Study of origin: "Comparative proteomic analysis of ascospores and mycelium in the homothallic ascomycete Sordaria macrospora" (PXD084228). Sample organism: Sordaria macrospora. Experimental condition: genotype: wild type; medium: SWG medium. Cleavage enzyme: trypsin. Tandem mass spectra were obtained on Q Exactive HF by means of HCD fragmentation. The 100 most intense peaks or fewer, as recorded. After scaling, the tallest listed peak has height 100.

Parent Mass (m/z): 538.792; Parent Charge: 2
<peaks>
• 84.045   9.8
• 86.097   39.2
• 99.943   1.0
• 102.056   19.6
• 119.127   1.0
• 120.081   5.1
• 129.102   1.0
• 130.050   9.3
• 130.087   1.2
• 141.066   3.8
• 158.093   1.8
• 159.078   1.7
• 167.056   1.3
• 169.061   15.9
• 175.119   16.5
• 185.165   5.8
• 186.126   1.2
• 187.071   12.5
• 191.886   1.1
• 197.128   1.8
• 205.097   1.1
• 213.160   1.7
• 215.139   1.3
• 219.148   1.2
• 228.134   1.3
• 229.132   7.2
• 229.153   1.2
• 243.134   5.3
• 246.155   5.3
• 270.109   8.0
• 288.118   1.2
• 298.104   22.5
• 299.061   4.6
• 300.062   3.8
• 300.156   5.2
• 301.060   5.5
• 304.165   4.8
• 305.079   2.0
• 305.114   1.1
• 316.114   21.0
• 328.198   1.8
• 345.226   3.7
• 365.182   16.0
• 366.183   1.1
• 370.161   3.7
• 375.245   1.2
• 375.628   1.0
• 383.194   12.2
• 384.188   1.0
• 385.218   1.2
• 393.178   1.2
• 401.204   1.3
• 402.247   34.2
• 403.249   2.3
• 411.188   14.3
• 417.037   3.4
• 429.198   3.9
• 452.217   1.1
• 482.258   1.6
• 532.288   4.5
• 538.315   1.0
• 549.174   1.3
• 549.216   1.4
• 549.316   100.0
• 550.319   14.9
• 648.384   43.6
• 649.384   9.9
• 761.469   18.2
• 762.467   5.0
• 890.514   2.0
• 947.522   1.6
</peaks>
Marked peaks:
175.119 → y1
246.155 → y2
345.226 → y3
402.247 → y4
549.316 → y5
648.384 → y6
761.469 → y7
890.514 → y8
187.071 → b2
316.114 → b3
429.198 → b4
158.093 → y1-NH3
229.132 → y2-NH3
328.198 → y3-NH3
385.218 → y4-NH3
532.288 → y5-NH3
169.061 → b2-H2O
298.104 → b3-H2O
411.188 → b4-H2O
102.056 → a1
159.078 → a2
288.118 → a3
401.204 → a4
185.165 → LV-CO internal
205.097 → FG internal
213.160 → LV internal
215.139 → EL-CO internal
228.134 → GVA internal
243.134 → EL internal
300.156 → GEL internal
304.165 → VFG internal
84.045 → imm(E-H2O)
86.097 → imm(L/I)
120.081 → imm(F)
403.249 → y4 M+1
550.319 → y5 M+1
649.384 → y6 M+1
762.467 → y7 M+1
Candidate sequences:
  EGELVFGVAR (confidence 0.99)
Modifications: none
Calculated monoisotopic mass: 1075.5662 Da
Matched intensity: 82%
Backbone bonds with an ion: 8 of 9
Protein: 40S ribosomal protein S14 (SMACR_02109, A0A8S8ZK84)
Residues: 22-31
Species: Sordaria macrospora
Order taken from the database: E1-G2